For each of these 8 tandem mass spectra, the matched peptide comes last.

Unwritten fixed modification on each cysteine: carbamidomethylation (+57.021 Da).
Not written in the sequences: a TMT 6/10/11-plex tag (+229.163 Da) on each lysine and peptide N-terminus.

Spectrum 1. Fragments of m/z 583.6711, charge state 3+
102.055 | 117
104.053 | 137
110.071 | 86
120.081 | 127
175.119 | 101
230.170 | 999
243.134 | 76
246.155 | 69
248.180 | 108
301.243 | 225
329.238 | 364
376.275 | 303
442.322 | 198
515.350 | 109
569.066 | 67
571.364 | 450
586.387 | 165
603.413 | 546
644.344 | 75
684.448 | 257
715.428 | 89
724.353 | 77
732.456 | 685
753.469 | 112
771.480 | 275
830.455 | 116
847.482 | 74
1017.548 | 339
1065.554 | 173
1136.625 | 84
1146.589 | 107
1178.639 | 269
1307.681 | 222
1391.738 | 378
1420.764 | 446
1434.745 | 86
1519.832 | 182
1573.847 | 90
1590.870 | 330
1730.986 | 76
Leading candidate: VIELSMDEARK
Assignment confidence: very high, 99%
Also possible: none close
Chemical formula: C70[13C]8H135N17[15N]2O23S
Organism: Staphylococcus aureus
Order not fixed by the main ion series: A9-R10
Annotation: imm E (102.055), imm M (104.053), intact tag (230.170), int. IE (243.134), a1 (301.243), b1 (329.238), y1 (376.275), b2 (442.322), y2-NH3 (515.350), b3 (571.364), y3-NH3 (586.387), y3 (603.413), b4 (684.448), y4-NH3 (715.428), y4 (732.456), b5-H2O (753.469), b5 (771.480), y5-NH3 (830.455), y5 (847.482), b7 (1017.548), y7 (1065.554), b8 (1146.589), y8 (1178.639), y9 (1307.681), y10 (1420.764)

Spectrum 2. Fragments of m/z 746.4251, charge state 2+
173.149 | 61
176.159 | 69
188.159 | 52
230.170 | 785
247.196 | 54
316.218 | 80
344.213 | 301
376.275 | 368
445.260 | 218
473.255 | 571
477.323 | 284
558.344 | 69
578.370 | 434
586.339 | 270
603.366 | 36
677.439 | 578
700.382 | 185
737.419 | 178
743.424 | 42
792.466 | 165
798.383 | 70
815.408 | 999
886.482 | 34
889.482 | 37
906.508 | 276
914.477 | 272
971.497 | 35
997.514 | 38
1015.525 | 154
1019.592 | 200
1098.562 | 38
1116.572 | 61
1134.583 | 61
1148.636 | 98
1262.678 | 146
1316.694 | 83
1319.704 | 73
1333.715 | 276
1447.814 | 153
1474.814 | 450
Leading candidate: NELNDVTTK
Assignment confidence: very high, 99%
Also possible: none close
Chemical formula: C58[13C]8H112N14[15N]2O22
Order not fixed by the main ion series: none
Annotation: intact tag (230.170), a1 (316.218), b1 (344.213), y1 (376.275), a2 (445.260), b2 (473.255), y2 (477.323), a3 (558.344), y3 (578.370), b3 (586.339), y4 (677.439), b4 (700.382), p-H2O²⁺ (737.419), y5 (792.466), b5-NH3 (798.383), b5 (815.408), a6 (886.482), y6-NH3 (889.482), y6 (906.508), b6 (914.477), b7-H2O (997.514), b7 (1015.525), y7 (1019.592), b8-H2O (1098.562), b8 (1116.572), y8 (1148.636)

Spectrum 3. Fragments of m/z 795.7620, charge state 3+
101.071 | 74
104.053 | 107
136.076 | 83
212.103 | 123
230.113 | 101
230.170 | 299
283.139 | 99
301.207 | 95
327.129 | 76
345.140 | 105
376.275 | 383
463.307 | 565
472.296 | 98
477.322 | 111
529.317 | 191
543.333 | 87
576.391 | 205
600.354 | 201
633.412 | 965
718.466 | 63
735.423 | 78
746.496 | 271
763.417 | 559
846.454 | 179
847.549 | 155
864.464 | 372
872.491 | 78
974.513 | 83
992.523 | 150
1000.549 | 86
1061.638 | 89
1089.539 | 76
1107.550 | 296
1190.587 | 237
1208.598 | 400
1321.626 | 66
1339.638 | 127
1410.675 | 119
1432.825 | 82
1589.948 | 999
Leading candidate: IEAGYTQDTMAQTIGLSK
Assignment confidence: very high, 99%
Also possible: none close
Chemical formula: C98[13C]8H175N23[15N]2O34S
Order not fixed by the main ion series: I1-E2
Annotation: imm Q (101.071), imm M (104.053), imm Y (136.076), int. TQ-H2O (212.103), int. TQ (230.113), intact tag (230.170), int. TQD-H2O (327.129), int. TQD (345.140), y1 (376.275), y2 (463.307), b2 (472.296), b3 (543.333), y3 (576.391), b4 (600.354), y4 (633.412), a5 (735.423), y5 (746.496), b5 (763.417), b6-H2O (846.454), y6 (847.549), b6 (864.464), b7-H2O (974.513), b7 (992.523), b8-H2O (1089.539), b8 (1107.550), b9-H2O (1190.587), b9 (1208.598), b10-H2O (1321.626), b10 (1339.638), b11 (1410.675)

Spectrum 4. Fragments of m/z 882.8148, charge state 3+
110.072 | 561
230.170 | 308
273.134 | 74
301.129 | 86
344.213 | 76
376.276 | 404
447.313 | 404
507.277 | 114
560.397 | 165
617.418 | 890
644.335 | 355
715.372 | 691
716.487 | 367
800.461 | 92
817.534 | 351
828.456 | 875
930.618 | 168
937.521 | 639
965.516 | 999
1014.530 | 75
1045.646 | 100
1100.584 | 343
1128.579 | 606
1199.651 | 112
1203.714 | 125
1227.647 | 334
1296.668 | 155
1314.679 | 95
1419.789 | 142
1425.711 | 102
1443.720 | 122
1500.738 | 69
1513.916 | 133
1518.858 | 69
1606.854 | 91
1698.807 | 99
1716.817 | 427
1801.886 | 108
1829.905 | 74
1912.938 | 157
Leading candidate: NYHALHYVSEGTDLTVGLAK
Assignment confidence: very high, 99%
Also possible: none close
Chemical formula: C114[13C]8H190N28[15N]2O35
Order not fixed by the main ion series: none
Annotation: imm H (110.072), intact tag (230.170), int. YH-CO (273.134), int. YH (301.129), b1 (344.213), y1 (376.276), y2 (447.313), b2 (507.277), y3 (560.397), y4 (617.418), b3 (644.335), b4 (715.372), y5 (716.487), a5 (800.461), y6 (817.534), b5 (828.456), y7 (930.618), a6 (937.521), b6 (965.516), y8 (1045.646), a7 (1100.584), b7 (1128.579), a8 (1199.651), y10 (1203.714), b8 (1227.647), b9-H2O (1296.668), b9 (1314.679), y12 (1419.789), b10-H2O (1425.711), b10 (1443.720), b11 (1500.738), y13 (1518.858), b13-H2O (1698.807), b13 (1716.817), b14 (1829.905), b15-H2O (1912.938)

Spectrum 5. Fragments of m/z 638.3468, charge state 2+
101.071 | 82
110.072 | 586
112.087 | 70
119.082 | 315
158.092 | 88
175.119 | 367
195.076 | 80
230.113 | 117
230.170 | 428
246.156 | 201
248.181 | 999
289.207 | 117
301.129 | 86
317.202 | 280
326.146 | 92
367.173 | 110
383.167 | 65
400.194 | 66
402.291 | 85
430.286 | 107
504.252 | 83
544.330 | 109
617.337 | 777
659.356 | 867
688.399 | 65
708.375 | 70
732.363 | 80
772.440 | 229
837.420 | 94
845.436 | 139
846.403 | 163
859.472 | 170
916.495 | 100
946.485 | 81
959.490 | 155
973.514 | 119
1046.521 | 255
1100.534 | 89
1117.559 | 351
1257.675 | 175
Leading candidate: SINDLSGGQR
Assignment confidence: very high, 99%
Also possible: none close
Chemical formula: C49[13C]4H91N16[15N]O19
Order not fixed by the main ion series: none
Annotation: imm Q (101.071), imm R-NH3 (112.087), y1-NH3 (158.092), y1 (175.119), intact tag (230.170), a1 (289.207), b1 (317.202), y4-NH3 (400.194), a2 (402.291), b2 (430.286), y5 (504.252), b3 (544.330), y6 (617.337), b4 (659.356), y7 (732.363), b5 (772.440), y8 (846.403), b6 (859.472), b7 (916.495), y9 (959.490), b8 (973.514)

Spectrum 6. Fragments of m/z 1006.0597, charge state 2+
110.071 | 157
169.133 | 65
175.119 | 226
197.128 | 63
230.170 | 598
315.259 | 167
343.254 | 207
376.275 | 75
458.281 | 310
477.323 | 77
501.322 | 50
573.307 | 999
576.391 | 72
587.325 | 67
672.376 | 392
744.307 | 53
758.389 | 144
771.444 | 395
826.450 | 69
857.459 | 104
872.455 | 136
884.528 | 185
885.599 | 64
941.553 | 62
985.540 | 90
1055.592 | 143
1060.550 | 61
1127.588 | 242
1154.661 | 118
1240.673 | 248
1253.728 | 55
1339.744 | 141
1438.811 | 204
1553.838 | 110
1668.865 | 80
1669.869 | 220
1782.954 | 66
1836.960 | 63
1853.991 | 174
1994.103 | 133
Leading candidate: IDDVVLGNVVGNGGNIAR
Assignment confidence: very high, 99%
Also possible: none close
Chemical formula: C83[13C]4H148N25[15N]O28
Organism: Staphylococcus aureus
Order not fixed by the main ion series: G11-N12, G13-A17
Annotation: y1 (175.119), intact tag (230.170), a1 (315.259), b1 (343.254), b2 (458.281), b3 (573.307), y6 (587.325), b4 (672.376), y8 (758.389), b5 (771.444), y9 (857.459), b6 (884.528), b7 (941.553), b8 (1055.592), y12 (1127.588), b9 (1154.661), y13 (1240.673), b10 (1253.728), y14 (1339.744), y15 (1438.811), y16 (1553.838), y17 (1668.865)

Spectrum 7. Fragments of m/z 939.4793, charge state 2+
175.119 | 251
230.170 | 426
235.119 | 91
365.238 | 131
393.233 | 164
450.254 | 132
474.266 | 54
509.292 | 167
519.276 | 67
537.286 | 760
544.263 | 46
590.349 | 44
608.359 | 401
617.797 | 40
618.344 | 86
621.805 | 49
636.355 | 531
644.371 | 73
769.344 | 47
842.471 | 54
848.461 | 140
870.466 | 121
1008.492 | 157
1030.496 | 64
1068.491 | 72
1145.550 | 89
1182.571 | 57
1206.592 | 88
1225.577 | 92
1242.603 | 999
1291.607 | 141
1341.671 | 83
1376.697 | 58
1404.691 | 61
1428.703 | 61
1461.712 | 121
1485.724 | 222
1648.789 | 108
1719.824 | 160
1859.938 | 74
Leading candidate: YGSVPHCGFGLGLER
Assignment confidence: very high, 99%
Also possible: none close
Chemical formula: C81[13C]4H129N22[15N]O23S
Organism: Staphylococcus aureus
Order not fixed by the main ion series: L13-E14
Annotation: y1 (175.119), intact tag (230.170), int. PH (235.119), a1 (365.238), b1 (393.233), b2 (450.254), y4 (474.266), a3 (509.292), b3-H2O (519.276), b3 (537.286), b8²⁺ (544.263), a4 (608.359), b9²⁺ (617.797), b4-H2O (618.344), y11²⁺ (621.805), b4 (636.355), y6 (644.371), a6 (842.471), y8 (848.461), b6 (870.466), y9 (1008.492), b7 (1030.496), y10 (1145.550), y11-NH3 (1225.577), y11 (1242.603), b10 (1291.607), y12 (1341.671), a11 (1376.697), b11 (1404.691), y13 (1428.703), b12 (1461.712), y14 (1485.724)

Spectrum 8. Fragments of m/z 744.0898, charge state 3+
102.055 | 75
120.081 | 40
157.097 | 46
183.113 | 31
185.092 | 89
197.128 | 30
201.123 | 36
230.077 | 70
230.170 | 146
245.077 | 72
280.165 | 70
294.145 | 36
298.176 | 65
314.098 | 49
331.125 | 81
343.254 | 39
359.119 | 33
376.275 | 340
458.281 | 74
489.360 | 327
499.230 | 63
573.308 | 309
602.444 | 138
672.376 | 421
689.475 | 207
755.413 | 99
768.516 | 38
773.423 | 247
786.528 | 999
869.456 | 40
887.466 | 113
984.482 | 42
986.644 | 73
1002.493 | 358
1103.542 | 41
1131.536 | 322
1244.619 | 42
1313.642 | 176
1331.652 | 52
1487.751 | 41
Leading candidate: IDDVTNDEISLPSLLK
Assignment confidence: very high, 99%
Also possible: none close
Chemical formula: C93[13C]8H170N20[15N]2O33
Order not fixed by the main ion series: none
Annotation: imm E (102.055), int. PS-CO (157.097), int. VT-H2O (183.113), int. PS (185.092), int. VT (201.123), int. ND (230.077), intact tag (230.170), int. DE (245.077), int. SLP-H2O (280.165), int. SLP (298.176), int. TND (331.125), b1 (343.254), int. NDE (359.119), y1 (376.275), b2 (458.281), y2 (489.360), b3 (573.308), y3 (602.444), b4 (672.376), y4 (689.475), b5-H2O (755.413), y5-H2O (768.516), b5 (773.423), y5 (786.528), b6-H2O (869.456), b6 (887.466), b7-H2O (984.482), y7 (986.644), b7 (1002.493), a8 (1103.542), b8 (1131.536), b9 (1244.619), b10-H2O (1313.642), b10 (1331.652)

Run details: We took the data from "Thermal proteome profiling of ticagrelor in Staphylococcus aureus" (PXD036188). Sample: Staphylococcus aureus. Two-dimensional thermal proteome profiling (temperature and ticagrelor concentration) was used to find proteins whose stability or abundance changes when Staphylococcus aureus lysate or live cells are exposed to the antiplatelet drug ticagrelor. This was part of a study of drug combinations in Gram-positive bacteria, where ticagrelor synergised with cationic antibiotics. Protease: trypsin. Spectrometer: Q Exactive.